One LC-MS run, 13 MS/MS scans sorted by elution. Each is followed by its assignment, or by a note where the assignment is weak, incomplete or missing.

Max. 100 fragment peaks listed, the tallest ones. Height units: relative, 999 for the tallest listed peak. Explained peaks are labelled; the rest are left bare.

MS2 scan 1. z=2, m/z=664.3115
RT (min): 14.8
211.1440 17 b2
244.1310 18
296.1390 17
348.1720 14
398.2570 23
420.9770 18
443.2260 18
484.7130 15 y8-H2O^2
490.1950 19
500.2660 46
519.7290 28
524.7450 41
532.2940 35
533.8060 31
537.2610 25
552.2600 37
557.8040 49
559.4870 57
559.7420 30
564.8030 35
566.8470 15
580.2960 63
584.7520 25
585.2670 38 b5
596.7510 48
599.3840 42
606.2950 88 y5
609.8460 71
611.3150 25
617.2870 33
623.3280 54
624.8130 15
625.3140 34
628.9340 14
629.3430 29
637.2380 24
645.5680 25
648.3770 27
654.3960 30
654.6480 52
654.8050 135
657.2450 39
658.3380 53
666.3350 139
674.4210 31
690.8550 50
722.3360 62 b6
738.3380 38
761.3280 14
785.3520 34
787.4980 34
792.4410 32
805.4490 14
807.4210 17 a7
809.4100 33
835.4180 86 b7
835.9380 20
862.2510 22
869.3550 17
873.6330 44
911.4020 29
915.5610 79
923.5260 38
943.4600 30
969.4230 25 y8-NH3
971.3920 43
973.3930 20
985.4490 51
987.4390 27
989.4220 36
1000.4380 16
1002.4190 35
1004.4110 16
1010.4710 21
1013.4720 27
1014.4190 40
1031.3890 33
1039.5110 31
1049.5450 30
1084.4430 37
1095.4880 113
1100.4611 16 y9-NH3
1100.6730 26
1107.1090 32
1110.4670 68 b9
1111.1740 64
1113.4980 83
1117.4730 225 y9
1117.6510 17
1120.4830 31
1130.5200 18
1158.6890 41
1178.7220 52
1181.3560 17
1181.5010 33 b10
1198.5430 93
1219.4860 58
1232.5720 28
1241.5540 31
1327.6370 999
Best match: PIMENHIC[+57.0215]DAK
Match confidence: 0.55
Competing matches: something unlisted, 0.45

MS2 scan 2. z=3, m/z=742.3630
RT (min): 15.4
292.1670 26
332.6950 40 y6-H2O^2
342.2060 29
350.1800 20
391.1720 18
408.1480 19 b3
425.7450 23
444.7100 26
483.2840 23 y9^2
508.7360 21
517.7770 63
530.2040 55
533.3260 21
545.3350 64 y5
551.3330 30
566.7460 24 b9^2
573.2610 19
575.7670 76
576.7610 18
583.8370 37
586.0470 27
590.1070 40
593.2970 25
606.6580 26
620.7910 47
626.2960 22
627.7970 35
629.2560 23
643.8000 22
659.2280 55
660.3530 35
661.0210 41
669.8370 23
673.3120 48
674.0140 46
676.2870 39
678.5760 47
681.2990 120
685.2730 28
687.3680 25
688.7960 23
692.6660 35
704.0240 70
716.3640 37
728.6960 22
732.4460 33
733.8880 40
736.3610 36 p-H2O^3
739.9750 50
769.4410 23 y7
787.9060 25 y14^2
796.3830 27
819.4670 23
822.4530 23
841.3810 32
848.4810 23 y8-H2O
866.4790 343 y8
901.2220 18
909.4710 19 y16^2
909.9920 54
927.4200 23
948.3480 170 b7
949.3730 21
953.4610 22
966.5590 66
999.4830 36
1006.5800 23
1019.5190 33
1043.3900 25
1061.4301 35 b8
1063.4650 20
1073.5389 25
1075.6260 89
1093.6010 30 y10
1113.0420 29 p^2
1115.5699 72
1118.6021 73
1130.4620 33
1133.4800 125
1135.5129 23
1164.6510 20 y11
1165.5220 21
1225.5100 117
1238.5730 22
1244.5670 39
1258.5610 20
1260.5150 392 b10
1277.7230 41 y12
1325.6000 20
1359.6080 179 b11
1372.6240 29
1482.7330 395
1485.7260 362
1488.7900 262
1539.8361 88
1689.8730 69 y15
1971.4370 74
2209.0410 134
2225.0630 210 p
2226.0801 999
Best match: DEYKDC[+57.0215]HLAQVPSHTVVAR
Match confidence: 0.99
Competing matches: none in contention
Modified residues: carbamidomethylation on C6
Chemical formula: C95H149N29O31S
Order taken from the database: D1-Y3, C6-H7, S13-H14, T15-R19

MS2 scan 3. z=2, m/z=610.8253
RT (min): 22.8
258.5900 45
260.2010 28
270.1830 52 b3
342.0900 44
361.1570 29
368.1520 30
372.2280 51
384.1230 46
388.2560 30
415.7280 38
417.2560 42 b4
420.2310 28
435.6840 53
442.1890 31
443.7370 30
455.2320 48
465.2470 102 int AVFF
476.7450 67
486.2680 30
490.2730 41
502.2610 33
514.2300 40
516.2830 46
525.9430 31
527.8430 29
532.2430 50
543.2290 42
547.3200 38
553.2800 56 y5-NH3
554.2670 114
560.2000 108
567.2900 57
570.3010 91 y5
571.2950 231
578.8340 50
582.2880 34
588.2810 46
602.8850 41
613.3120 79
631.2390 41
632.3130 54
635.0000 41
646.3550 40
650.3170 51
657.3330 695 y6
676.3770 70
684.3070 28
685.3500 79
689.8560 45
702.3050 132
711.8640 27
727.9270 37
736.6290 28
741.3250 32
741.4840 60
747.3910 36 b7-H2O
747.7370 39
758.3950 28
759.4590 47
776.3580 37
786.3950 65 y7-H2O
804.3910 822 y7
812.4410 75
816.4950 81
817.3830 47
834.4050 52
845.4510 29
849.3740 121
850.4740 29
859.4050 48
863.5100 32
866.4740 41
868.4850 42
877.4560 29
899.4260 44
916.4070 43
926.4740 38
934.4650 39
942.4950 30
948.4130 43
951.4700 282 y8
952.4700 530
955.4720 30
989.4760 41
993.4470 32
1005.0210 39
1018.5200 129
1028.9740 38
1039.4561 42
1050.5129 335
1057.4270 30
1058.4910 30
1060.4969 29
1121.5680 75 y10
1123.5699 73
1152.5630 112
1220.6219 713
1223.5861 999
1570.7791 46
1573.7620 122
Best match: VAVFFSNT[-18.0106]PTR
Match confidence: 0.40
Competing matches: VAVFFSNTPT[-18.0106]R, 0.40; something unlisted, 0.20

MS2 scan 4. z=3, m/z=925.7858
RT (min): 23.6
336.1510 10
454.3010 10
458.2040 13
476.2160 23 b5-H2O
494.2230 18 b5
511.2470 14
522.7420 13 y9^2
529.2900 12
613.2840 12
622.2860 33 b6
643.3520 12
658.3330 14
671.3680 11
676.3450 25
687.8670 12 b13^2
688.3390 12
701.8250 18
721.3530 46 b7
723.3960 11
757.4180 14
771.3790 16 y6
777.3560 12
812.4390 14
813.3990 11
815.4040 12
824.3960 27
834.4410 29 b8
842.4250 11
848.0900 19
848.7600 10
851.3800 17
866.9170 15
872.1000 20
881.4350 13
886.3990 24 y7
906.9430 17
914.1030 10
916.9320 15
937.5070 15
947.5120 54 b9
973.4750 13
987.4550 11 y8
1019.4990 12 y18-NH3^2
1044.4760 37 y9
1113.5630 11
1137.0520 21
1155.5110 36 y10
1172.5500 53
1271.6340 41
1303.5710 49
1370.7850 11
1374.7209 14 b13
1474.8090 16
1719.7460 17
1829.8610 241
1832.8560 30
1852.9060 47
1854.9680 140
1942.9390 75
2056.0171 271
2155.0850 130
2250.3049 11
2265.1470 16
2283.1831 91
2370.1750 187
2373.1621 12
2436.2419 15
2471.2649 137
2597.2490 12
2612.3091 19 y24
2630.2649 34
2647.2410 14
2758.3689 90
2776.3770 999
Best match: YAATSQVLLPSKDVM[+15.9949]Q[-17.0265]GTDEHVVC[+57.0215]K
Match confidence: 0.65
Competing matches: something unlisted, 0.35

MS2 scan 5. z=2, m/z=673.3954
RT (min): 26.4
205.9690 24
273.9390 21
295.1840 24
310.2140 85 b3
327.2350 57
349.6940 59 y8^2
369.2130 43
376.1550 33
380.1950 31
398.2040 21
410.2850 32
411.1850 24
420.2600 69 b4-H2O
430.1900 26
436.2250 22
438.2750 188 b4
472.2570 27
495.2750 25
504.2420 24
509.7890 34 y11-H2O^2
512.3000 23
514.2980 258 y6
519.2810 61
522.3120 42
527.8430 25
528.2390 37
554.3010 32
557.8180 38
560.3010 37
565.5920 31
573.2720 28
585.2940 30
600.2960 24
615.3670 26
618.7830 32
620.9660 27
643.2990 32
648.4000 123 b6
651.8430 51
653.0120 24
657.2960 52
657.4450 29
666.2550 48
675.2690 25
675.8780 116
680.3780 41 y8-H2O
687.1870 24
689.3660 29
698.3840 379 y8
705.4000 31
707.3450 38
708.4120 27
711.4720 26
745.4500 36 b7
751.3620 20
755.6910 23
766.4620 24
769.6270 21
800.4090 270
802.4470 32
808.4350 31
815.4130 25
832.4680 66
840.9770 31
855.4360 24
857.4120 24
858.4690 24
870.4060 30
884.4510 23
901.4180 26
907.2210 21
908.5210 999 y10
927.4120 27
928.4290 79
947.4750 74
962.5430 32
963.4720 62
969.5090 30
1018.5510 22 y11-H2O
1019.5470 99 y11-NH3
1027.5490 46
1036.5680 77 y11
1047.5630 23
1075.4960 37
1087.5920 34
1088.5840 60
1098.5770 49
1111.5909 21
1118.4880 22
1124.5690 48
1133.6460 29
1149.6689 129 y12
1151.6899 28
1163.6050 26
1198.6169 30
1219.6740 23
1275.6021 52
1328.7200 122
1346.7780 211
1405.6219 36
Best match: PVLQPLPSPGVGGK
Match confidence: 0.90
Competing matches: none in contention
Modified residues: none
Chemical formula: C62H104N16O17
Order taken from the database: P1-V2, P5-L6, P9-K14

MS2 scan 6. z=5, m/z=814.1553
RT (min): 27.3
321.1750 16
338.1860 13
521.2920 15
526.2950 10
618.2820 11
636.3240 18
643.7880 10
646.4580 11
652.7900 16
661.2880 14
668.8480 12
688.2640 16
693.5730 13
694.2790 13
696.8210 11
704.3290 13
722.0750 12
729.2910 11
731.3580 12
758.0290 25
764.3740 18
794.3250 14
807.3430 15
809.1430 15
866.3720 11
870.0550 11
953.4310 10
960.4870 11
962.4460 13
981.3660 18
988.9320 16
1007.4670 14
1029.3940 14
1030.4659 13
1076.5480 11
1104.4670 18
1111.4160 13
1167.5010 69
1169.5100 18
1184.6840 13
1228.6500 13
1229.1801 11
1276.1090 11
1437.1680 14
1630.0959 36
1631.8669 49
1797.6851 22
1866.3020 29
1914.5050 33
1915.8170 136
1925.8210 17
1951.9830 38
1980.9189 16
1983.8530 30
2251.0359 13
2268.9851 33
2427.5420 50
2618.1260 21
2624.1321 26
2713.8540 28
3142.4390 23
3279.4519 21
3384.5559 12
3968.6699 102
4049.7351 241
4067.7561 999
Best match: no reliable match

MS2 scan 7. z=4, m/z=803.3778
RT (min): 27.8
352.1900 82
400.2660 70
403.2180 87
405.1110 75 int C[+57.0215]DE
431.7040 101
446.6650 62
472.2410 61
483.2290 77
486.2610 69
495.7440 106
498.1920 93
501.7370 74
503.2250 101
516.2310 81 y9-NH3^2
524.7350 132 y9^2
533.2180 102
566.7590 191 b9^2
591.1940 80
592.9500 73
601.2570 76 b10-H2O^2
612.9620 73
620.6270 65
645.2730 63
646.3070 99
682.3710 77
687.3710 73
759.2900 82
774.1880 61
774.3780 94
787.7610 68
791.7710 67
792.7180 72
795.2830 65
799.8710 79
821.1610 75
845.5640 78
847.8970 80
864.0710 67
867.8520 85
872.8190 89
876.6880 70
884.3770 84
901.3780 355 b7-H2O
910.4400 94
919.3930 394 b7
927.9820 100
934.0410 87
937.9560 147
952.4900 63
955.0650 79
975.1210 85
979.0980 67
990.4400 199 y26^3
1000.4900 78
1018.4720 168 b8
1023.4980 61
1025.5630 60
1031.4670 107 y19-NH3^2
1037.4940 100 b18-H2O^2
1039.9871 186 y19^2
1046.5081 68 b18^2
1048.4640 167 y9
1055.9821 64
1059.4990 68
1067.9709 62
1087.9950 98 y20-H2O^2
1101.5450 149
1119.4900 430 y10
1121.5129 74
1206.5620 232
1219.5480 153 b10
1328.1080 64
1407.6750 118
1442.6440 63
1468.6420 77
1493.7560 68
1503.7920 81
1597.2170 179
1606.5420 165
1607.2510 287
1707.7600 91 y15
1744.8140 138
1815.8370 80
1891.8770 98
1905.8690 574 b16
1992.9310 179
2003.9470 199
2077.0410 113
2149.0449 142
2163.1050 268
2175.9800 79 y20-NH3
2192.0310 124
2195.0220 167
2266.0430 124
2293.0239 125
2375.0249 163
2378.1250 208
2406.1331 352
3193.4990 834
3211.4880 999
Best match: LKC[+57.0215]DEWSVNSVGKIEC[+57.0215]VSAET[-18.0106]TEDC[+57.0215]IAK
Match confidence: 0.10
Competing matches: LKC[+57.0215]DEWSVNSVGKIEC[+57.0215]VSAETT[-18.0106]EDC[+57.0215]IAK, 0.10; LKC[+57.0215]DEWSVNSVGKIEC[+57.0215]VSAETTED[-18.0106]C[+57.0215]IAK, 0.05; LKC[+57.0215]DEWSVNSVGKIEC[+57.0215]VSAE[-18.0106]TTEDC[+57.0215]IAK, 0.05; something unlisted, 0.70

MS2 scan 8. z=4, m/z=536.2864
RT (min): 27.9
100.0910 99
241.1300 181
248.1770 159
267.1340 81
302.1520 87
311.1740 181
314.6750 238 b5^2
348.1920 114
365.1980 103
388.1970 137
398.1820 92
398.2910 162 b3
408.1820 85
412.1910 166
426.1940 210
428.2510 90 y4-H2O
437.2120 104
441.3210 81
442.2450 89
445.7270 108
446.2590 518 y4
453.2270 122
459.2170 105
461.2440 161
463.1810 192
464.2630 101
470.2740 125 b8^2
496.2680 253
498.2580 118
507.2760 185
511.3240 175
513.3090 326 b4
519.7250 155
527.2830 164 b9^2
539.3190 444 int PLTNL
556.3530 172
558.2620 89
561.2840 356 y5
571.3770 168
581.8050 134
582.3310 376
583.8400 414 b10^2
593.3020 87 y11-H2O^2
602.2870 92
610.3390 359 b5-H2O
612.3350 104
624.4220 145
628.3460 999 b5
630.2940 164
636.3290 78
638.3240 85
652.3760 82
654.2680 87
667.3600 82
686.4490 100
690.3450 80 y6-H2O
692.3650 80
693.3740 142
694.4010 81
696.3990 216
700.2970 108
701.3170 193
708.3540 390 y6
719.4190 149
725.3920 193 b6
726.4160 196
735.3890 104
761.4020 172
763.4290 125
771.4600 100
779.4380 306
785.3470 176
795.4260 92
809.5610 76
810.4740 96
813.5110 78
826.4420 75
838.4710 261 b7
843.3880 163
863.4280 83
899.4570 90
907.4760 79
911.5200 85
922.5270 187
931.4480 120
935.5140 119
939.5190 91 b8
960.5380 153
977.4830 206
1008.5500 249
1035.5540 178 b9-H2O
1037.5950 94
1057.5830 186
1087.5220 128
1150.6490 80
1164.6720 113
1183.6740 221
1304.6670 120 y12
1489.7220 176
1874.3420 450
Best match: LRKDDPLTNLNT[-18.0106]AFDVAEK
Match confidence: 0.85
Competing matches: something unlisted, 0.15
Modified residues: dehydration on T12
Chemical formula: C94H152N26O31
Order taken from the database: L1-K3, N11-A13, V16-K19

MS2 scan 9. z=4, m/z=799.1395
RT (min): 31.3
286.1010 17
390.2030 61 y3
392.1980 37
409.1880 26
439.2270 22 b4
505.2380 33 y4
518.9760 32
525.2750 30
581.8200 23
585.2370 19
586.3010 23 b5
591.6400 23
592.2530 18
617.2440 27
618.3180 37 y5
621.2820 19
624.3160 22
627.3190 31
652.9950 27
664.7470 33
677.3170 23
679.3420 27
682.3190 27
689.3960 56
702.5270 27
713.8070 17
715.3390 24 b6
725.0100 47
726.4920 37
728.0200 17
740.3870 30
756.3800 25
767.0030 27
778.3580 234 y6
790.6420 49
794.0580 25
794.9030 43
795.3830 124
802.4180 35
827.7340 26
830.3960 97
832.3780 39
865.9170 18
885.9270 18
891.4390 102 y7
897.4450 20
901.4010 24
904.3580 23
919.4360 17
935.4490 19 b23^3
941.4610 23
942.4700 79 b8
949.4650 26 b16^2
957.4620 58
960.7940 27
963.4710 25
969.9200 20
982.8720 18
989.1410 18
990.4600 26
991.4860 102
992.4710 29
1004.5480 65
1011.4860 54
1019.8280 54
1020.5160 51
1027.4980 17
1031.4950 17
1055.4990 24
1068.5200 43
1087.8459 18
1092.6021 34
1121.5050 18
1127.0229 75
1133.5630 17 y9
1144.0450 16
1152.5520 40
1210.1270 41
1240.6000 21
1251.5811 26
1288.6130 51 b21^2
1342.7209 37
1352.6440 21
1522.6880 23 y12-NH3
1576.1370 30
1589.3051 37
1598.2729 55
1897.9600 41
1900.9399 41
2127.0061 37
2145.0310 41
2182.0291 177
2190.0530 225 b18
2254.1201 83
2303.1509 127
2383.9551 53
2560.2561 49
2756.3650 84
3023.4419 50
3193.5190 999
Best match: HSTIFENLANK[+57.0215]ADRDQYELLC[+57.0215]LDNTR
Match confidence: 0.20
Competing matches: HSTIFENLANKAD[+57.0215]RDQYELLC[+57.0215]LDNTR, 0.10; HSTIFENLANKADRD[+57.0215]QYELLC[+57.0215]LDNTR, 0.05; something unlisted, 0.65

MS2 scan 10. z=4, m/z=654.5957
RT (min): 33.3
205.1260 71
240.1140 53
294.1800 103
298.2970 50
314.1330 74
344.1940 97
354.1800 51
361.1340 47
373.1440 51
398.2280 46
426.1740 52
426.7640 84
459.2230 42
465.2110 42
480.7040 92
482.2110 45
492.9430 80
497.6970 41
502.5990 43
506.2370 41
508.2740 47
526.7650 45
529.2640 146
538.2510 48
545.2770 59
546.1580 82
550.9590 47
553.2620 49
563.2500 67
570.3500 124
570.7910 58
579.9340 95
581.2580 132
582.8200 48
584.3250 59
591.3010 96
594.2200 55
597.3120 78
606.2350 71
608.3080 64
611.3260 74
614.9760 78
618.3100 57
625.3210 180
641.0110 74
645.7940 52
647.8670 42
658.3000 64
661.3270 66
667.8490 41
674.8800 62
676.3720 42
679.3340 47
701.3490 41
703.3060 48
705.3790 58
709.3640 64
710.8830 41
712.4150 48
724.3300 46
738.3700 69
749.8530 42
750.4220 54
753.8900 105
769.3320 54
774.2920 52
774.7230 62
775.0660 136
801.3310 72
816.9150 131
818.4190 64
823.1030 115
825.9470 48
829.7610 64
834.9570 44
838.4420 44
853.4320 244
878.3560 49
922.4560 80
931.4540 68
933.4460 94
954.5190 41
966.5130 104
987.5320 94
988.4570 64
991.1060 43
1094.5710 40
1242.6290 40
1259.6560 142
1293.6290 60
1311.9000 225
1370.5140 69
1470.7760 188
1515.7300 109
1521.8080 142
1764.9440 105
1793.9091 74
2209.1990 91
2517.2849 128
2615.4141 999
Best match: not identified

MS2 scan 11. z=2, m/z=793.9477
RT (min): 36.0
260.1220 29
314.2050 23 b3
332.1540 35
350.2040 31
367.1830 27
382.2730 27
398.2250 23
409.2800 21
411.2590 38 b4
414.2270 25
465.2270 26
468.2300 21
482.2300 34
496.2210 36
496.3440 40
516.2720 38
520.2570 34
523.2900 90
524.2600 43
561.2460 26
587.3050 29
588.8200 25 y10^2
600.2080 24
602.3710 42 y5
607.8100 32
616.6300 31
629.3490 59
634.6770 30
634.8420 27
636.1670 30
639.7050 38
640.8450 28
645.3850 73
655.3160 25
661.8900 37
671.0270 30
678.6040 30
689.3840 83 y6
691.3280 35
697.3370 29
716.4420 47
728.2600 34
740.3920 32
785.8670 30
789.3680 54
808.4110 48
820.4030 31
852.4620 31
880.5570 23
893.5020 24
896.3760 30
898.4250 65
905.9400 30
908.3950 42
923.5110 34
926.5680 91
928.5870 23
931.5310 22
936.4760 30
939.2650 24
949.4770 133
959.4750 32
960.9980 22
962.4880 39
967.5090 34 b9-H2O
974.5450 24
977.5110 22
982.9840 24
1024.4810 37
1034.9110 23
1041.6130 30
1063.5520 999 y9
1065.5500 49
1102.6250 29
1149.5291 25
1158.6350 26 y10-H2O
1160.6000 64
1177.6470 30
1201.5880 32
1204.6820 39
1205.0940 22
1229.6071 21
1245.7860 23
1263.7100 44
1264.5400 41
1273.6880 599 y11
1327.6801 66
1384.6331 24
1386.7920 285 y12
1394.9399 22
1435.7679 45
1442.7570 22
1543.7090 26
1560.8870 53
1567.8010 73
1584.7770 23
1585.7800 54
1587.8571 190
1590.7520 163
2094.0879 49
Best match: ISLPLP[+15.9949]NFSSLNLR
Match confidence: 0.25
Competing matches: something unlisted, 0.75

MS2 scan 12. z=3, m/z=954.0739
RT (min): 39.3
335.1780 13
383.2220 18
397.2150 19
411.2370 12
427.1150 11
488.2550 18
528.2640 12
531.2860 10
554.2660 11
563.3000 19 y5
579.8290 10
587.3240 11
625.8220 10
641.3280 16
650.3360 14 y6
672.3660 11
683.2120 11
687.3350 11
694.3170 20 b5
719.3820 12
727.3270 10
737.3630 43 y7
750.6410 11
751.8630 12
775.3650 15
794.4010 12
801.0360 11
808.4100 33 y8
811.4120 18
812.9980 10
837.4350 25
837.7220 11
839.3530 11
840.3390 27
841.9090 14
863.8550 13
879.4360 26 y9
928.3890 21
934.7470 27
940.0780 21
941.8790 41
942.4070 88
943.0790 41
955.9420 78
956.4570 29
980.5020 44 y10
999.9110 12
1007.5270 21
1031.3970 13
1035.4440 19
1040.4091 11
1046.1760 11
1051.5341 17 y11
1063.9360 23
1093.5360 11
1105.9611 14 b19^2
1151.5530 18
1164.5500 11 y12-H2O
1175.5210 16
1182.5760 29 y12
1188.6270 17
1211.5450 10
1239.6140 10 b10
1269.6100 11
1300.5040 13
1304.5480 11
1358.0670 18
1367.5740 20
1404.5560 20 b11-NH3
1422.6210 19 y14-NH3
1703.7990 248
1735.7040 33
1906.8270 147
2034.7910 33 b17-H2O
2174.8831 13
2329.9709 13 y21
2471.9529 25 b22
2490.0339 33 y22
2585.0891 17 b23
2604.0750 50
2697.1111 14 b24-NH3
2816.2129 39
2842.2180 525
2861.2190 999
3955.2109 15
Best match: EKLC[+57.0215]YVALDFEQEMATAASSSSLEK and an iron(III) ion in place of three protons (+52.911 Da), position not fixed by the fragments
Match confidence: 0.40
Competing matches: something unlisted, 0.60

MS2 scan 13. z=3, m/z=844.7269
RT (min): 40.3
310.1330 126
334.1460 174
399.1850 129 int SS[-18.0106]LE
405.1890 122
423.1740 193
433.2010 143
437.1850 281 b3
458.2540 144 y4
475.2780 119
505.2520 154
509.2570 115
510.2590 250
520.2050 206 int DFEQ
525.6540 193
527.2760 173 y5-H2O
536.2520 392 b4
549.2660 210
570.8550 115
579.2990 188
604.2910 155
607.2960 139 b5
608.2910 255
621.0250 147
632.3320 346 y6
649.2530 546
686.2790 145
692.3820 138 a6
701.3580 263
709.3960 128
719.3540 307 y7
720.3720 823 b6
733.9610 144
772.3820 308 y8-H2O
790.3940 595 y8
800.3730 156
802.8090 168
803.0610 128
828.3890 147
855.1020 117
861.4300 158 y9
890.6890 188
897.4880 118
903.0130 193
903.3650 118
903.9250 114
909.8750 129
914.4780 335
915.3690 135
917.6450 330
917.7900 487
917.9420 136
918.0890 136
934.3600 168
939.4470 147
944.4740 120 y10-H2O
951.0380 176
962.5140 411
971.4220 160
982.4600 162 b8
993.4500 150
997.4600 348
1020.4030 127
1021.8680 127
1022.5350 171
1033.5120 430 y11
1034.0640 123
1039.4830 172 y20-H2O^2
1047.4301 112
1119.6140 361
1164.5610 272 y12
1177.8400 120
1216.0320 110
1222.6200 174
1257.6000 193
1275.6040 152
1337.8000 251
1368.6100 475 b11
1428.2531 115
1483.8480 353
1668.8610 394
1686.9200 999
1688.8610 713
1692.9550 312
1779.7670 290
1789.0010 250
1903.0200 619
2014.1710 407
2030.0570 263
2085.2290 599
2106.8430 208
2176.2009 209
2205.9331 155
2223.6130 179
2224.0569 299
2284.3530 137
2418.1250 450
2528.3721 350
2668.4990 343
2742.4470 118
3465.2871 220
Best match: LC[+57.0215]YVALDFEQEMATAASSSS[-18.0106]LEK
Match confidence: 0.40
Competing matches: LC[+57.0215]YVALDFEQEMATAASSSSLE[-18.0106]K, 0.35; LC[+57.0215]YVALDFEQEMATAASSS[-18.0106]SLEK, 0.10; LC[+57.0215]YVALDFEQEMATAASS[-18.0106]SSLEK, 0.05; something unlisted, 0.10

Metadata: Biological source: Homo sapiens. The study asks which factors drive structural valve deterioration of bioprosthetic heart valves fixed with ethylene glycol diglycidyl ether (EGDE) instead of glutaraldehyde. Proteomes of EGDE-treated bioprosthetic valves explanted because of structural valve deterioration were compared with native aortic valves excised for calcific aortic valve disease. The enzyme used for digestion was trypsin. The data come from maXis.